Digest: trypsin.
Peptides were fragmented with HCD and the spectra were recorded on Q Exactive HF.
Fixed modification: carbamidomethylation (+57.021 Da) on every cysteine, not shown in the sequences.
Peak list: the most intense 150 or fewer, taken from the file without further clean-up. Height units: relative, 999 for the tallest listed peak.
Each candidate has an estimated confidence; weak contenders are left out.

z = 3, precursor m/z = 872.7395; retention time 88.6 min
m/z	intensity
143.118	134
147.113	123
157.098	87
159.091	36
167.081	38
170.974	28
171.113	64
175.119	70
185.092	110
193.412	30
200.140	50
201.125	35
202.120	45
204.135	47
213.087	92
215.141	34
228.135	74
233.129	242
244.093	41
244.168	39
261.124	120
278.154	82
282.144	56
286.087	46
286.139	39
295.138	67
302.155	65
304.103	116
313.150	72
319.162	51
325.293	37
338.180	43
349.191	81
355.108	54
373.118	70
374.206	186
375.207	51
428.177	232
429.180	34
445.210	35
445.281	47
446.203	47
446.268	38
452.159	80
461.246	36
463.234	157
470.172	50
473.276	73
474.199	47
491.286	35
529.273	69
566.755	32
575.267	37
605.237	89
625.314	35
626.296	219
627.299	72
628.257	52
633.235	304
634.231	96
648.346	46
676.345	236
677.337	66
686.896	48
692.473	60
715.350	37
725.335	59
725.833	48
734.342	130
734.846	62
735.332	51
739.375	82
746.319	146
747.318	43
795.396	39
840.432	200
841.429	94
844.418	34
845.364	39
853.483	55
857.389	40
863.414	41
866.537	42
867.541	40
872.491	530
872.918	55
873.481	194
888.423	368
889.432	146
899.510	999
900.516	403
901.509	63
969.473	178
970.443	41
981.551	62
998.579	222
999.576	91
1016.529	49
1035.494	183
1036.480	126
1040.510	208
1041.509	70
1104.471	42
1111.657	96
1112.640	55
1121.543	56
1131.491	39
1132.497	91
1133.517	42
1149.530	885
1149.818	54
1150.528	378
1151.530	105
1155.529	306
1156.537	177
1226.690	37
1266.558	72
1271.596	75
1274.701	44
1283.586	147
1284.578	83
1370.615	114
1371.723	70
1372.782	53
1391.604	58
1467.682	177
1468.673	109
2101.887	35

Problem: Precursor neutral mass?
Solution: Neutral mass: 2615.197 Da; formula: (m/z − 1.00728) × 3.

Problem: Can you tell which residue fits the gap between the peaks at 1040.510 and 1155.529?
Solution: The match is aspartate (D): gap 115.019, residue mass 115.027.

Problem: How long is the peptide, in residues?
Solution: Peptide length = 23 residues.

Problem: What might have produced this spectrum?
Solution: GSIRDFPDFNPSQDAETLYNAMK
Assignment confidence: confident, 99%

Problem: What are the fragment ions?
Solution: 147.11 [y1]; 157.10 [internal-PS-CO]; 167.08 [internal-PS-H2O]; 185.09 [internal-PS]; 201.13 [internal-SI]; 213.09 [internal-PD]; 215.14 [internal-TL]; 244.09 [internal-QD]; 261.12 [y2-NH3]; 278.15 [y2]; 295.14 [internal-PSQ-H2O]; 313.15 [internal-PSQ]; 349.19 [y3]; 428.18 [internal-PSQD]; 429.18 [internal-PSQD iso1]; 446.20 [y4-NH3]; 463.23 [y4]; 474.20 [internal-PDFN]; 529.27 [b5]; 566.76 [b10-NH3++]; 575.27 [b10++]; 626.30 [y5]; 627.30 [y5 iso1]; 628.26 [internal-PSQDAE]; 648.35 [a6]; 676.35 [b6]; 725.34 [y13-H2O++]; 725.83 [y13-H2O++ iso1]; 734.34 [y13++]; 734.85 [y13++ iso1]; 739.38 [y6]; 840.43 [y7]; 841.43 [y7 iso1]; 888.42 [b8]; 889.43 [b8 iso1]; 969.47 [y8]; 1035.49 [b9]; 1040.51 [y9]; 1041.51 [y9 iso1]; 1121.54 [a10]; 1132.50 [b10-NH3]; 1149.53 [b10]; 1150.53 [b10 iso1]; 1151.53 [b10 iso2]; 1155.53 [y10]; 1156.54 [y10 iso1]; 1266.56 [y11-NH3]; 1271.60 [y22-NH3++]; 1283.59 [y11]; 1370.62 [y12]; 1467.68 [y13]; 1468.67 [y13 iso1]

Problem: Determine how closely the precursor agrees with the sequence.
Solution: With a calculated m/z of 872.7393, the error comes to +0.2 ppm.

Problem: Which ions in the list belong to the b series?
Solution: b5, b6, b8, b9 and b10.